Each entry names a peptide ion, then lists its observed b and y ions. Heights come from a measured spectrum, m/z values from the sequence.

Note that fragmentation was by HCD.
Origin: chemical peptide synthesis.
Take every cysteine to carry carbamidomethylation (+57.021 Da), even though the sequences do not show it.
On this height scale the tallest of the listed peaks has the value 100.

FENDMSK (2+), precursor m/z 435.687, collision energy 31
147.113/20 (y1)
234.145/33 (y2)
277.118/23 (b2)
365.185/26 (y3)
391.161/2 (b3)
480.212/16 (y4)
506.188/2 (b4)
594.255/100 (y5)
723.298/76 (y6)

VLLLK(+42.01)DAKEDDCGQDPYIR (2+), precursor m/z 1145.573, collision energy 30
175.119/8 (y1)
213.160/18 (b2)
326.244/21 (b3)
439.328/6 (b4)
548.319/100 (y4)
609.433/4 (b5)
663.346/3 (y5)
724.460/3 (b6)
783.846/4 (y13++)
795.497/1 (b7)
841.360/1 (y14++)
848.426/4 (y7)
926.413/11 (y15++)
982.955/17 (y16++)
1008.457/14 (y8)
1039.497/19 (y17++)
1052.635/5 (b9)
1096.039/7 (y18++)
1123.484/8 (y9)
1167.662/5 (b10)
1238.511/9 (y10)
1282.689/7 (b11)
1367.553/17 (y11)
1495.648/9 (y12)
1566.685/9 (y13)
1681.712/11 (y14)
1742.827/16 (b15)
1851.818/5 (y15)

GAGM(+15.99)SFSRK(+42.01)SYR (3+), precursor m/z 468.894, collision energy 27
129.066/14 (b2)
175.119/5 (y1)
186.087/7 (b3)
333.123/5 (b4)
338.182/9 (y2)
376.214/2 (y5++)
419.730/10 (y6++)
425.214/1 (y3)
493.264/16 (y7++)
536.780/67 (y8++)
595.320/2 (y4)
610.298/15 (y9++)
638.809/100 (y10++)

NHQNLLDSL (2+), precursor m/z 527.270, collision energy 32
110.071/4 (imm(H))
132.102/53 (y1)
219.134/63 (y2)
247.609/2 (b4++)
252.109/77 (b2)
304.151/9 (b5++)
334.161/6 (y3)
360.693/2 (b6++)
380.168/25 (b3)
447.245/2 (y4)
494.211/68 (b4)
607.295/100 (b5)
720.379/26 (b6)
835.406/30 (b7)
922.438/7 (b8)

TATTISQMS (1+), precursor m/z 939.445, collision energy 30
173.092/25 (b2)
237.090/100 (y2)
365.149/19 (y3)
375.187/25 (b4)
452.181/62 (y4)
488.271/11 (b5)
565.265/13 (y5)
703.362/12 (b7)

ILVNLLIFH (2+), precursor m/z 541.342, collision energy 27
156.077/72 (y1)
227.175/81 (b2)
303.145/27 (y2)
416.229/15 (y3)
440.287/14 (b4)
529.313/22 (y4)
642.397/16 (y5)
756.440/55 (y6)
855.509/100 (y7)
968.593/25 (y8)

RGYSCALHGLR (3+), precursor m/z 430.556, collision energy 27
175.119/9 (y1)
241.645/58 (y4++)
288.203/3 (y2)
298.187/10 (y5++)
312.632/5 (b5++)
333.706/3 (y6++)
345.224/59 (y3)
348.150/5 (b6++)
377.193/4 (b3)
413.721/1 (y7++)
464.225/10 (b4)
473.222/10 (b8++)
482.283/100 (y4)
501.732/5 (b9++)
567.280/6 (y10++)
595.367/26 (y5)
624.256/26 (b5)
666.405/9 (y6)
695.293/60 (b6)
808.377/41 (b7)
913.467/1 (y8)

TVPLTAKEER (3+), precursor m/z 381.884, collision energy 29
175.119/15 (y1)
201.123/23 (b2)
281.153/3 (y4++)
304.162/23 (y2)
316.672/6 (y5++)
367.196/26 (y6++)
423.738/22 (y7++)
433.204/15 (y3)
472.264/53 (y8++)
561.299/20 (y4)
632.336/33 (y5)
733.384/100 (y6)
846.468/29 (y7)

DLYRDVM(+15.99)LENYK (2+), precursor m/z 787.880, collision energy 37
147.113/94 (y1)
229.118/21 (b2)
310.176/100 (y2)
381.693/3 (b6++)
392.182/5 (b3)
407.194/27 (y6++)
424.219/43 (y3)
455.210/18 (b7++)
548.283/24 (b4)
553.262/13 (y4)
592.292/4 (y9++)
633.295/3 (b10++)
663.310/55 (b5)
666.346/9 (y5)
730.366/6 (y11++)
762.378/53 (b6)
813.381/5 (y6)
909.413/65 (b7)
1022.498/20 (b8)
1151.540/32 (b9)
1183.578/5 (y9)
1265.583/24 (b10)

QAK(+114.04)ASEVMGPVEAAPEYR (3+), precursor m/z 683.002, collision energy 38
175.119/37 (y1)
200.103/6 (b2)
282.642/15 (y4++)
338.182/52 (y2)
442.241/9 (b3)
467.225/4 (y3)
516.261/4 (y9++)
564.278/68 (y4)
635.315/49 (y5)
706.352/87 (y6)
729.353/7 (b6)
828.421/10 (b7)
835.394/100 (y7)
934.463/29 (y8)
959.461/5 (b8)
1016.483/7 (b9)
1031.516/26 (y9)
1088.537/34 (y10)
1219.578/9 (y11)